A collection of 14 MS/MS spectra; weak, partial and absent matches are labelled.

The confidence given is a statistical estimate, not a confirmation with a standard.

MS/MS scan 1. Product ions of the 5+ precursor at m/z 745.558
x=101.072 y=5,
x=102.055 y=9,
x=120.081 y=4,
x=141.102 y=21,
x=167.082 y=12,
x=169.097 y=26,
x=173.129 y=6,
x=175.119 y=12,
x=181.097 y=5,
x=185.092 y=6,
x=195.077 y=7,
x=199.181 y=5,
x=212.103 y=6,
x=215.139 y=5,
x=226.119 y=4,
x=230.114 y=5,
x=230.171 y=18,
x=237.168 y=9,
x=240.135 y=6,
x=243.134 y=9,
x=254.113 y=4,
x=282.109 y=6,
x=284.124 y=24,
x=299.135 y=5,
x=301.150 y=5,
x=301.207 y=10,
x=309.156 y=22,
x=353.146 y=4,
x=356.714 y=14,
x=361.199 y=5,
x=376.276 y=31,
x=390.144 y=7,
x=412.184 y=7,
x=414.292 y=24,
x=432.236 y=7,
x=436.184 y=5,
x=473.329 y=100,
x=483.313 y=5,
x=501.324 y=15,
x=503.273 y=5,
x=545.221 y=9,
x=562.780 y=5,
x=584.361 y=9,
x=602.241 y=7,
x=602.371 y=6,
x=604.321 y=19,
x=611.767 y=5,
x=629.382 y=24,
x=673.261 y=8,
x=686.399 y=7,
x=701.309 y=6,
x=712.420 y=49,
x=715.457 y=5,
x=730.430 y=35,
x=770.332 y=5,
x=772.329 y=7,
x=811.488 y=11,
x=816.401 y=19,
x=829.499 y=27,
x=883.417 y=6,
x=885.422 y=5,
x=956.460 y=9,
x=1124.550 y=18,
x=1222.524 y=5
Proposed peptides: no peptide assigned

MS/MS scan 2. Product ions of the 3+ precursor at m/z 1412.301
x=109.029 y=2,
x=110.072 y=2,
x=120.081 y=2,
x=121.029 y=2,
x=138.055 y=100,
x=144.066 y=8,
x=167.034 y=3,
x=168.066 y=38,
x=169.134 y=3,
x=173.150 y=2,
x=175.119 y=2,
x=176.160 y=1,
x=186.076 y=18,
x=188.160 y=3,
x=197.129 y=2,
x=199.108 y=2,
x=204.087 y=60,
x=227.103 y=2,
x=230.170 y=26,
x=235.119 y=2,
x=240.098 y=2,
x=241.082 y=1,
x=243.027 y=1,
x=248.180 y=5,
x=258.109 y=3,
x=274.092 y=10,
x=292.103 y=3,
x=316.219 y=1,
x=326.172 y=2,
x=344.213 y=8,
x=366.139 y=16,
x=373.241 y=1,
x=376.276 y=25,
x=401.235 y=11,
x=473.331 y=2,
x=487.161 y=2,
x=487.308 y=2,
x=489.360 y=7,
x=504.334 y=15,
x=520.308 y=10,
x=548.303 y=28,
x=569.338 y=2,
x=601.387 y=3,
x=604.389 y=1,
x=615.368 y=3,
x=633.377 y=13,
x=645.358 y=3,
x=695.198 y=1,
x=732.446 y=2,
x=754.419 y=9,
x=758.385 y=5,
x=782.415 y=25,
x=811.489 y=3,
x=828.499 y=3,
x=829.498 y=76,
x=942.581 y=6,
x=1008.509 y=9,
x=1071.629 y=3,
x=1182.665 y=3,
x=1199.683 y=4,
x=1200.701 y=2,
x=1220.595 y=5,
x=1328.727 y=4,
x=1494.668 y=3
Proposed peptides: none found

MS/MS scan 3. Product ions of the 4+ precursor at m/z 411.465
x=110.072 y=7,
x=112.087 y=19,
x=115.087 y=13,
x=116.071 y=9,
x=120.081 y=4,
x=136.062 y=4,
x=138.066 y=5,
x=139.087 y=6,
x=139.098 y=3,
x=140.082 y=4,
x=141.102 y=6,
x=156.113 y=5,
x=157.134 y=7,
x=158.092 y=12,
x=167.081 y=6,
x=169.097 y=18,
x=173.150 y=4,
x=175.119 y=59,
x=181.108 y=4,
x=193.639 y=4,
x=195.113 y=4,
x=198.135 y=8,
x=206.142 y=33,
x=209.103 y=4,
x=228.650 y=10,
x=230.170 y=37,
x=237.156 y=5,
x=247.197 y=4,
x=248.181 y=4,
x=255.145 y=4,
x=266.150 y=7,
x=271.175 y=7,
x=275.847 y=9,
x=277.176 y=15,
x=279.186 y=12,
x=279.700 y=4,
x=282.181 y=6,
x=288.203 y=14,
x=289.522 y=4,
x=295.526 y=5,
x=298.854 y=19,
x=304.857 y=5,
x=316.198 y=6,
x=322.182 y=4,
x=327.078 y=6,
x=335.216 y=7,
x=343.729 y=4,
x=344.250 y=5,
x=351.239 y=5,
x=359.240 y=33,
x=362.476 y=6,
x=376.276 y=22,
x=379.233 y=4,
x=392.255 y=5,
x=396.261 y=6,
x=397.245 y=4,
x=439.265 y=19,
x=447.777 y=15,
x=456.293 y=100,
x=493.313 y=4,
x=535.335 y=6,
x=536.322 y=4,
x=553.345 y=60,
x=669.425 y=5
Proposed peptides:
1. [TMT6plex]-RSLT[Phospho]RS[Phospho]PPAIR (moderate, 65%)
2. [TMT6plex]-RS[Phospho]LTRS[Phospho]PPAIR (very weak, 35%)
Peak labels (top candidate): {"112.09": "immonium R-17", "141.10": "internal PA-28", "158.09": "y1-17", "169.10": "internal PA", "175.12": "y1", "193.64": "b1^2+", "195.11": "internal PP", "228.65": "y4^2+", "230.17": "whole tag", "237.16": "b2^2+", "266.15": "internal PPA", "271.18": "y2-17", "277.18": "y5^2+", "282.18": "internal PAI", "288.20": "y2", "335.22": "b4-98^2+", "359.24": "y3", "379.23": "internal PPAI", "439.27": "y4-17", "456.29": "y4", "536.32": "y5-17", "553.35": "y5", "669.43": "b4-98"}

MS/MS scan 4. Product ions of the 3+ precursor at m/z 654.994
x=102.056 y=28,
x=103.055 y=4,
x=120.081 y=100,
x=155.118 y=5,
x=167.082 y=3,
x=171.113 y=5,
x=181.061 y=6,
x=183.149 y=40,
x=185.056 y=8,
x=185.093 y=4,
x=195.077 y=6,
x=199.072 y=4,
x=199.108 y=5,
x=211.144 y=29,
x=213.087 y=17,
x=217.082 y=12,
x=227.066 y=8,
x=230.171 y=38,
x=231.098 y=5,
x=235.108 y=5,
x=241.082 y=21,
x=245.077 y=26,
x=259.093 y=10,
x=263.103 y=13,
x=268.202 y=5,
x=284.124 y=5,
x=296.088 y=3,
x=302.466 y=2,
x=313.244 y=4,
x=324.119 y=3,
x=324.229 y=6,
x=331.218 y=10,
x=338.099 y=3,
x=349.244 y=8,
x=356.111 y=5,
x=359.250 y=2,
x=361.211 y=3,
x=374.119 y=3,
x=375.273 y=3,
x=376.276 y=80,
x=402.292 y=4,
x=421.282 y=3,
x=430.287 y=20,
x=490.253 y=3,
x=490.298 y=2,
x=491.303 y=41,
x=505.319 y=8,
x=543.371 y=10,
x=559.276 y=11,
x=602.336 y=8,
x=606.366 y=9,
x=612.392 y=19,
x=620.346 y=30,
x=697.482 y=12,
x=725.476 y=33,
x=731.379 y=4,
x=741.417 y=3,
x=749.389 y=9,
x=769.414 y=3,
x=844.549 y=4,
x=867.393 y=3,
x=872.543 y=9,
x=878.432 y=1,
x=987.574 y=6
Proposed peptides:
1. [TMT6plex]-TVLS[Phospho]LFDEEEDK[TMT6plex] (very strong, 99%)
Theoretical neutral mass: 1961.9641 Da
Peak labels: {"102.06": "immonium E", "120.08": "immonium F", "217.08": "internal DE-28", "227.07": "internal DE-18", "230.17": "whole tag", "231.10": "internal EE-28", "235.11": "internal FD-28", "241.08": "internal EE-18", "245.08": "internal DE", "259.09": "internal EE", "263.10": "internal FD", "331.22": "b1", "356.11": "internal DEE-18", "359.25": "y1-17", "374.12": "internal DEE", "376.28": "y1", "402.29": "a2", "430.29": "b2", "491.30": "y2", "543.37": "b3", "602.34": "y3-18", "612.39": "b4-98", "620.35": "y3", "725.48": "b5-98", "731.38": "y4-18", "749.39": "y4", "872.54": "b6-98", "878.43": "y5", "987.57": "b7-98"}

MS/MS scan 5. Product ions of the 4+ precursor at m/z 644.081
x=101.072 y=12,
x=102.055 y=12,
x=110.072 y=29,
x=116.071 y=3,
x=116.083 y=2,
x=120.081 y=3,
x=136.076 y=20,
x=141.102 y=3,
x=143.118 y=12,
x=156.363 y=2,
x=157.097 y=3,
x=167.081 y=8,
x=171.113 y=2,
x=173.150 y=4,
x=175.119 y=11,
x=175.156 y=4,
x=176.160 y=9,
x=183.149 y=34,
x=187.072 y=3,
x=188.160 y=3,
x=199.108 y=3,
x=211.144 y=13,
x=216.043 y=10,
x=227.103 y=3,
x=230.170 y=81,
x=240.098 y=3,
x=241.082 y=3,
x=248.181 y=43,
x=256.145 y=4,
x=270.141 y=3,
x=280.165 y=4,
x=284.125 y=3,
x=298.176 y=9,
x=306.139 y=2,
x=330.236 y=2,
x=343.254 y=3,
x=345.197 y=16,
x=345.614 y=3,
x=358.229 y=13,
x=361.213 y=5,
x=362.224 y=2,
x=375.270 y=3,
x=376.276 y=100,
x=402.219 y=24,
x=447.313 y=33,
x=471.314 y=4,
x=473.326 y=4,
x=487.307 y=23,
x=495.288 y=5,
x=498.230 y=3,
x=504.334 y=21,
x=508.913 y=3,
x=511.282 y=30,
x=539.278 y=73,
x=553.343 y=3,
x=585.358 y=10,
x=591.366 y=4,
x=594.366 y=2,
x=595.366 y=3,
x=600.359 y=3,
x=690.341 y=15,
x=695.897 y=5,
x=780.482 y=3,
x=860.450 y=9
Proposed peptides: unidentified

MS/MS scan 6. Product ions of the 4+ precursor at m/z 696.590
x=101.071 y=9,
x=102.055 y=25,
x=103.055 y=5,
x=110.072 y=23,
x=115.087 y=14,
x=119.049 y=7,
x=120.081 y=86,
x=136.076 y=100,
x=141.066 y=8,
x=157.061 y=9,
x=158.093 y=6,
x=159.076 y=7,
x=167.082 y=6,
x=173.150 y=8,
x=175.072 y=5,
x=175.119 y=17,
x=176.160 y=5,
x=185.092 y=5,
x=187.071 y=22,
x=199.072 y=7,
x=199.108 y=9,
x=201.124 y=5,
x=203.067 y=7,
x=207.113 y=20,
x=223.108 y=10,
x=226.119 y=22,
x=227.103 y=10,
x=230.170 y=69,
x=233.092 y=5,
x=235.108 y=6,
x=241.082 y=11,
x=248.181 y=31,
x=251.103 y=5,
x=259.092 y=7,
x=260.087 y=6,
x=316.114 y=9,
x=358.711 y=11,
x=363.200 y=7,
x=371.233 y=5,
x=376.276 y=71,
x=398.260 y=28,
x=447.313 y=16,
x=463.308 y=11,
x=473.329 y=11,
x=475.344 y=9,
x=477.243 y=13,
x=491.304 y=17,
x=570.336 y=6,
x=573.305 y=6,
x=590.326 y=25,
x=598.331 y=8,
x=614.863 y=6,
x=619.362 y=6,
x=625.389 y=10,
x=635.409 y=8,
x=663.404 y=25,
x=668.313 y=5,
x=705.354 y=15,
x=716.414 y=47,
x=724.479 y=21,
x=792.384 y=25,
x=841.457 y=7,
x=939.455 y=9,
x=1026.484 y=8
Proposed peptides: none found

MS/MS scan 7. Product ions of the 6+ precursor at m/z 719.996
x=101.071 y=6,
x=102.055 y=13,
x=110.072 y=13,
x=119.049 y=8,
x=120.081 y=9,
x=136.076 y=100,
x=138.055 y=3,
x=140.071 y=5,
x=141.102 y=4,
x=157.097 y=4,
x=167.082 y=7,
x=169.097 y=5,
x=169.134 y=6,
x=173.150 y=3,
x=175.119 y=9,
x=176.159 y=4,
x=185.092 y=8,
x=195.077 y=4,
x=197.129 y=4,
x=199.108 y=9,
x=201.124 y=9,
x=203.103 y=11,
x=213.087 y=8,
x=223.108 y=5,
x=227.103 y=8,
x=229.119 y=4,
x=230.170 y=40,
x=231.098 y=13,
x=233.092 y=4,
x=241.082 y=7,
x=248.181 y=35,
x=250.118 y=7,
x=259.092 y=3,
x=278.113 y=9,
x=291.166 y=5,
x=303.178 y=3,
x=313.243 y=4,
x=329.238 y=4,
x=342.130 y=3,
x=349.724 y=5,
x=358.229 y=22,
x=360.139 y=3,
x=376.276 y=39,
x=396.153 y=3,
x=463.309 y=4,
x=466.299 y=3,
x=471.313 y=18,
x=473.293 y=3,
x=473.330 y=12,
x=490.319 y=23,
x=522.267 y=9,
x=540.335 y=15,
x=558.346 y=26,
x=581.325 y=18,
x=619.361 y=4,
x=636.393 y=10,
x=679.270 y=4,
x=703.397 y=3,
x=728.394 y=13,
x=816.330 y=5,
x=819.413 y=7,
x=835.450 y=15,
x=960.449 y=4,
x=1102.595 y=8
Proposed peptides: not identified

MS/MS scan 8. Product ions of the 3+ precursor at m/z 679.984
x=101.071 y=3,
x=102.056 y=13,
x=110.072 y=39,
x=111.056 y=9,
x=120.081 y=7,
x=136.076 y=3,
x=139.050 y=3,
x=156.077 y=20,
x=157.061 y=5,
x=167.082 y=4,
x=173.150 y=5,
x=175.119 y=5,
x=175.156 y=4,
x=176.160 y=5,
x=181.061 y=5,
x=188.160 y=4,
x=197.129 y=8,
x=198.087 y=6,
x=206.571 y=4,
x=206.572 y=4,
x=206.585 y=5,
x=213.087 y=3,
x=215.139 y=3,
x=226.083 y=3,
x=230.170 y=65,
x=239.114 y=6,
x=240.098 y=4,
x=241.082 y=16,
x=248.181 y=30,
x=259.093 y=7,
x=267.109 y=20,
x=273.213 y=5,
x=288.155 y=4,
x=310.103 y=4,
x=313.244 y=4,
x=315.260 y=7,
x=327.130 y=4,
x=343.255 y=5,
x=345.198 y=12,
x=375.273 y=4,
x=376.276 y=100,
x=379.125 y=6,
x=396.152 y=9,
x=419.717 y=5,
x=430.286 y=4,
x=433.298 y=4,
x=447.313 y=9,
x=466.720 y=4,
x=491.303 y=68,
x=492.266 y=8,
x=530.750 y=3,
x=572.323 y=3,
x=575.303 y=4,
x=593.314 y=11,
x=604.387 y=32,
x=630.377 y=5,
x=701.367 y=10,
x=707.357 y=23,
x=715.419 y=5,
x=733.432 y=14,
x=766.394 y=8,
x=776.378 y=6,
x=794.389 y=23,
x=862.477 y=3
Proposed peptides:
1. [TMT6plex]-DFTNSSS[Phospho]QEEIDK[TMT6plex] (moderate, 65%)
2. [TMT6plex]-DFTNSS[Phospho]SQEEIDK[TMT6plex] (very weak, 30%)
Peak labels (top candidate): {"101.07": "immonium Q", "102.06": "immonium E", "120.08": "immonium F", "230.17": "whole tag", "241.08": "internal EE-18", "259.09": "internal EE", "345.20": "b1", "376.28": "y1", "491.30": "y2", "492.27": "b2", "575.30": "b3-18", "593.31": "b3", "604.39": "y3", "707.36": "b4", "715.42": "y4-18", "733.43": "y4", "766.39": "a5", "776.38": "b5-18", "794.39": "b5", "862.48": "y5"}

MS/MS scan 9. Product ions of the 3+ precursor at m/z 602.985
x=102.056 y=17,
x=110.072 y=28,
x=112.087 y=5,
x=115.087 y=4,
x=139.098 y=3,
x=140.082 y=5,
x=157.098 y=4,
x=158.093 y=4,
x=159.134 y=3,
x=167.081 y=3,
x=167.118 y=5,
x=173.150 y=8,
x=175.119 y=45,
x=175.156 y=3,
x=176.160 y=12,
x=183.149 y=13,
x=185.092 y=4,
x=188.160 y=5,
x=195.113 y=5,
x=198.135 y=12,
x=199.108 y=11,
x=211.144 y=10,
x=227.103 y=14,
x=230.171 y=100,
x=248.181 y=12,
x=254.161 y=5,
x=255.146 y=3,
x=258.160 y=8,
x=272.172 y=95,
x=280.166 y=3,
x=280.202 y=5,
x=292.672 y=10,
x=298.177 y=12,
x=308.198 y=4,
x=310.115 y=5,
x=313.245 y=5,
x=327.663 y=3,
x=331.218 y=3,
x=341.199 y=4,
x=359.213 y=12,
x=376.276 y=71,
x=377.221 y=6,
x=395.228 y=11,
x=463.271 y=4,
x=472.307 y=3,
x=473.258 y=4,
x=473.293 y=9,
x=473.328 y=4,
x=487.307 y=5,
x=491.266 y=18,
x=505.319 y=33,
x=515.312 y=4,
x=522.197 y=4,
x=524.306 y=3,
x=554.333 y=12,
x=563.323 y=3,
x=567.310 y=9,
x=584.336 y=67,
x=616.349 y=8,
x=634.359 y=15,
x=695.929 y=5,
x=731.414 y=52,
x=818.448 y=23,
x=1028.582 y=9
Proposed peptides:
1. [TMT6plex]-ERS[Phospho]PPLSPEEK[TMT6plex] (very strong, 99%)
Theoretical neutral mass: 1805.9330 Da
Peak labels: {"102.06": "immonium E", "112.09": "immonium R-17", "230.17": "whole tag", "258.16": "b2^2+", "280.17": "internal PLS-18", "292.67": "b3-98^2+", "298.18": "internal PLS", "308.20": "internal PPL", "331.22": "a1", "341.20": "b4-98^2+", "359.21": "b1", "376.28": "y1", "395.23": "internal PPLS", "487.31": "y2-18", "505.32": "y2", "515.31": "b2", "563.32": "y8^2+", "584.34": "b3-98", "616.35": "y3-18", "634.36": "y3", "731.41": "y4", "818.45": "y5", "1028.58": "y7"}

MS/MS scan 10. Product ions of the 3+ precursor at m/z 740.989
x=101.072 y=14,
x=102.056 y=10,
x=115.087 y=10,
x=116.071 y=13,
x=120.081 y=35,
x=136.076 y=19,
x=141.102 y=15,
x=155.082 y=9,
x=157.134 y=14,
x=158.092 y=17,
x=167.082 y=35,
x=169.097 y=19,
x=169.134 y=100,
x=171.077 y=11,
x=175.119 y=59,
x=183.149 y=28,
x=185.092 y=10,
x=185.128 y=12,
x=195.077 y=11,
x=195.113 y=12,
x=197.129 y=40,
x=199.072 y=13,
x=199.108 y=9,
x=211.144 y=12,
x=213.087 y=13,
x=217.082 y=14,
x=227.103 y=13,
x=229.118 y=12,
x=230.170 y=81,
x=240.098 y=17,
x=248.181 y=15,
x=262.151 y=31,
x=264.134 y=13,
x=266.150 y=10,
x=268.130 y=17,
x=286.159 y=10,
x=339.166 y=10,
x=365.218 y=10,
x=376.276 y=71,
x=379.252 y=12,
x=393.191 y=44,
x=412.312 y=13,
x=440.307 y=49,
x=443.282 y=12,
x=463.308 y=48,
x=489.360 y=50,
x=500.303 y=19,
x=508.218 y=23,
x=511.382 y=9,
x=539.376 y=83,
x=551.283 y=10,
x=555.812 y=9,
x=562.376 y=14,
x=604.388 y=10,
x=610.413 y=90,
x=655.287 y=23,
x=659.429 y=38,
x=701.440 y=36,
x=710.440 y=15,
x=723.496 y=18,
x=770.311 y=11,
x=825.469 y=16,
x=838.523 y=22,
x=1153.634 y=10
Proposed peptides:
1. [TMT6plex]-PLVALDTDS[Phospho]DDDFDMSR (weak, 60%)
2. [TMT6plex]-PLVALDT[Phospho]DSDDDFDMSR (weak, 40%)
Peak labels (top candidate): {"120.08": "immonium F", "158.09": "y1-17", "175.12": "y1", "230.17": "whole tag", "262.15": "y2", "393.19": "y3", "412.31": "a2", "440.31": "b2", "508.22": "y4", "511.38": "a3", "539.38": "b3", "610.41": "b4", "655.29": "y5", "723.50": "b5", "770.31": "y6", "838.52": "b6"}

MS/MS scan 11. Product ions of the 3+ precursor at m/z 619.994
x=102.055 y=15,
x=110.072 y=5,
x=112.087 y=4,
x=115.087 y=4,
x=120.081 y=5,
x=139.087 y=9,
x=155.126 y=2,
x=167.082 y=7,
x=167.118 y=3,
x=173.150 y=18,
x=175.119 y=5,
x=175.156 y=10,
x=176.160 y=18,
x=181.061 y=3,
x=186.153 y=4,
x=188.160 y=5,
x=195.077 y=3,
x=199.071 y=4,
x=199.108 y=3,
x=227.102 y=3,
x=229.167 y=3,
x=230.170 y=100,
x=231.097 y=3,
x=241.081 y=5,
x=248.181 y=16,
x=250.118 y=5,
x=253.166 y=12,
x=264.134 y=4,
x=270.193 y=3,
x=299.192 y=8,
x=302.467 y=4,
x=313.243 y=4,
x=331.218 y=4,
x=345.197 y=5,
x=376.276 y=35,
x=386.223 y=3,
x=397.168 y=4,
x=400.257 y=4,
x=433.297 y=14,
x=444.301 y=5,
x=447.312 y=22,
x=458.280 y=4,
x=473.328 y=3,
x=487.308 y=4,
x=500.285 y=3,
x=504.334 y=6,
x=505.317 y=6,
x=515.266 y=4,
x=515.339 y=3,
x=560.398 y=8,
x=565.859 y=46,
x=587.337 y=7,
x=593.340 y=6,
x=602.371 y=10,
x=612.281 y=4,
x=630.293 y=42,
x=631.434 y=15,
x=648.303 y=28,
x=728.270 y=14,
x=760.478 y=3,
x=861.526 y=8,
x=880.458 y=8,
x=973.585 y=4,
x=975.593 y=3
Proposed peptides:
1. [TMT6plex]-S[Phospho]SEDIRTEALAK[TMT6plex] (strong, 90%)
2. [TMT6plex]-SS[Phospho]EDIRTEALAK[TMT6plex] (very weak, 5%)
Theoretical neutral mass: 1856.9651 Da
Peak labels (top candidate): {"102.06": "immonium E", "112.09": "immonium R-17", "230.17": "whole tag", "376.28": "y1", "386.22": "b2-98", "397.17": "b1", "447.31": "y2", "500.29": "internal IRTE", "515.27": "b3-98", "560.40": "y3", "565.86": "y8^2+", "587.34": "parent-98^3+", "630.29": "b4-98", "631.43": "y4", "728.27": "b4", "760.48": "y5", "861.53": "y6"}

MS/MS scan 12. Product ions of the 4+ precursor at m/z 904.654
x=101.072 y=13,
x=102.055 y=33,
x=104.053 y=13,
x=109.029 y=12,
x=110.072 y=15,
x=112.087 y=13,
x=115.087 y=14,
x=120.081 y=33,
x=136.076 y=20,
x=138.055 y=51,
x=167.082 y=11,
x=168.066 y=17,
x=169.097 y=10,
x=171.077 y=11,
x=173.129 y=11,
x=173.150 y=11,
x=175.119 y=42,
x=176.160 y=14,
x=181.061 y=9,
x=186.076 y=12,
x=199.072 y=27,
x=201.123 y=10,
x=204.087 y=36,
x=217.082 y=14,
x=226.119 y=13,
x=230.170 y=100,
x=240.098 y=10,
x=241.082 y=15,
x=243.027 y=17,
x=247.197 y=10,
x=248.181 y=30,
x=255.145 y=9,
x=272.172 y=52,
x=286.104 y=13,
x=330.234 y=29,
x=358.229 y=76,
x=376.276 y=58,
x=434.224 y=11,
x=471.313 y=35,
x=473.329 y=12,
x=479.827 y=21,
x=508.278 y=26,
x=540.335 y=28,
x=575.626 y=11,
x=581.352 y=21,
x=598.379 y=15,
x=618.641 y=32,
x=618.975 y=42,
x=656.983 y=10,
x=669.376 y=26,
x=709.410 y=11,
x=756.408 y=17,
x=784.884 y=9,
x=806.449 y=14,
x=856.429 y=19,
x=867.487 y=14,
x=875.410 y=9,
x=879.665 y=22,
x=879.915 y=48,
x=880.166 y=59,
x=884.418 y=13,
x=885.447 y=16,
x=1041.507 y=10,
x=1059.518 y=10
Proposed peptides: unidentified

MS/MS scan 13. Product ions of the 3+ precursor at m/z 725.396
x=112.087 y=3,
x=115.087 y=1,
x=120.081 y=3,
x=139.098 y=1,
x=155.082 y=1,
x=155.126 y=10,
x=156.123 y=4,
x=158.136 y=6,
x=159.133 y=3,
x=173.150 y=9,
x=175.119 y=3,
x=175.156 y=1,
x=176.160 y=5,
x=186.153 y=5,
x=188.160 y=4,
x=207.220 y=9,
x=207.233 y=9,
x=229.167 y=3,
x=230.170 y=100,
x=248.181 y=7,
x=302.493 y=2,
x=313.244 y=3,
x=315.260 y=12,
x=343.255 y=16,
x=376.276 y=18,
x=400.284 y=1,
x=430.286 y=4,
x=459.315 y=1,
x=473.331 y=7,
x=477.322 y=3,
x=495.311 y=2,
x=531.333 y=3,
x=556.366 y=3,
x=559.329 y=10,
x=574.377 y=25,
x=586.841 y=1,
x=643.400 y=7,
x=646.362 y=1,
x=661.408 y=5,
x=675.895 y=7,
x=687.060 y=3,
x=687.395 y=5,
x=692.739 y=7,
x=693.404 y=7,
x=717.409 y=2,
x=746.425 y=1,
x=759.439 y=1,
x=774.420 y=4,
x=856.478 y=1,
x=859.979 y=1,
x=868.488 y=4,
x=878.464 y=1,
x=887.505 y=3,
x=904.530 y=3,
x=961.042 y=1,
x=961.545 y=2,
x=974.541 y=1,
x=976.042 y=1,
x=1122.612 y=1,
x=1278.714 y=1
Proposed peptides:
1. [TMT6plex]-LSESQLSFRRS[Phospho]PTK[TMT6plex] (very strong, 98%)
Theoretical neutral mass: 2173.1662 Da
Peak labels: {"112.09": "immonium R-17", "120.08": "immonium F", "230.17": "whole tag", "315.26": "a1", "343.26": "b1", "376.28": "y1", "430.29": "b2", "459.32": "y2-18", "477.32": "y2", "531.33": "a3", "556.37": "y3-18", "559.33": "b3", "574.38": "y3", "643.40": "y4-98", "646.36": "b4", "692.74": "parent-98^3+", "717.41": "b10^2+", "746.43": "a5", "759.44": "y11-98^2+", "774.42": "b5", "887.51": "b6", "974.54": "b7"}

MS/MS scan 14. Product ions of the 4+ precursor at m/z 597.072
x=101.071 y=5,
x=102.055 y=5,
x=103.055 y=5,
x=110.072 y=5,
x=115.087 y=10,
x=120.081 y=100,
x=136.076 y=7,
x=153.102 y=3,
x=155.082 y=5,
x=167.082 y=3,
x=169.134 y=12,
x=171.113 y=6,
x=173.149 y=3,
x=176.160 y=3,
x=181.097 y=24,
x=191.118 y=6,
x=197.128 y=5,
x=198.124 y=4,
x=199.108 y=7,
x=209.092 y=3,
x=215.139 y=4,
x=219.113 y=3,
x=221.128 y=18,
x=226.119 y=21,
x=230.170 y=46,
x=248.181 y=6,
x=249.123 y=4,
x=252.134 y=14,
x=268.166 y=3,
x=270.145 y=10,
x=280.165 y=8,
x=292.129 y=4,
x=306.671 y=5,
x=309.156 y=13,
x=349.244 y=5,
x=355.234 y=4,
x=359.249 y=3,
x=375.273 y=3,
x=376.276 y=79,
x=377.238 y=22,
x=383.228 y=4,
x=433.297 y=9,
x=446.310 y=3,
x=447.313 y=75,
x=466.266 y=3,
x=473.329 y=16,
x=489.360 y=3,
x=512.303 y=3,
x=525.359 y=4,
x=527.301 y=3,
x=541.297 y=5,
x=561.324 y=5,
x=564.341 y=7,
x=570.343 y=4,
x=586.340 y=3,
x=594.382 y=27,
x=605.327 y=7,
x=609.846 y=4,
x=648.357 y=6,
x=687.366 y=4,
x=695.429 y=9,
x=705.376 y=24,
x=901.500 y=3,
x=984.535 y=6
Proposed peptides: unidentified

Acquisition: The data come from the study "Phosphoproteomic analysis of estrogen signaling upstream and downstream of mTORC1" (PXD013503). The sample analysed here came from Homo sapiens. Measured on Q Exactive.